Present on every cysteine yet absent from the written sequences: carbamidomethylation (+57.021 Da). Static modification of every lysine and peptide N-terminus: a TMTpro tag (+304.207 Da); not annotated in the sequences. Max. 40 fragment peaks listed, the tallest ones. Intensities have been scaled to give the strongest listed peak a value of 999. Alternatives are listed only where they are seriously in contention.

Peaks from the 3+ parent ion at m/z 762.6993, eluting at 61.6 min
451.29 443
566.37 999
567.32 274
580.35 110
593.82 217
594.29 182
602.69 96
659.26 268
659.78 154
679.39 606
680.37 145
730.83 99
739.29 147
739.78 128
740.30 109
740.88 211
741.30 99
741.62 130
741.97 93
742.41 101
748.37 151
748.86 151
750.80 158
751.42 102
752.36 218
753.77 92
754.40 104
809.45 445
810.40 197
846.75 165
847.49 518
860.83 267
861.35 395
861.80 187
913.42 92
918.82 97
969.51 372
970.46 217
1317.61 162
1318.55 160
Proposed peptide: GM(+15.99)GLSM(+31.99)GSMICGWDK [doubtful]; alternatively GM(+31.99)GLSMGSM(+15.99)ICGWDK [doubtful]; alternatively GMGLSM(+31.99)GSM(+15.99)ICGWDK [doubtful]
Localization is not certain.
Observed mass: 2285.076 Da
Fragment assignments for the first candidate:
  451.29 y1
  566.37 y2
  752.36 y3
  809.45 y4
  969.51 y5
  602.69 b9 2+
  1317.61 b10
  659.26 b10 2+
  739.29 b11 2+
  748.37 b5-H2O
  593.82 b9-H2O 2+
  679.39 b4 or y9 2+
  860.83 y12 2+ or b13 2+
  567.32 y2 13C
  810.40 y4 13C
  970.46 y5 13C
  1318.55 b10 13C

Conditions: Sample origin: Homo sapiens. Conditions of this sample: strain: Ramos; material: cells; extract: streptavidin enrichment of probe-labelled proteins (protein-directed ABPP); method: TMT multiplex, MS3, Orbitrap; multiplexed conditions: DMSO or competitors FWG-1A, FWG-1B, FWG-2A, FWG-2B (50 µM, 3 h) followed by alkyne probes FWG-3A, FWG-3B, FWG-4A, FWG-4B (10 µM, 1 h); fraction: 08. The protein sample was treated with trypsin for digestion. The method of fragmentation was CID. Low-resolution MS/MS; allow 0.5 m/z on fragment masses.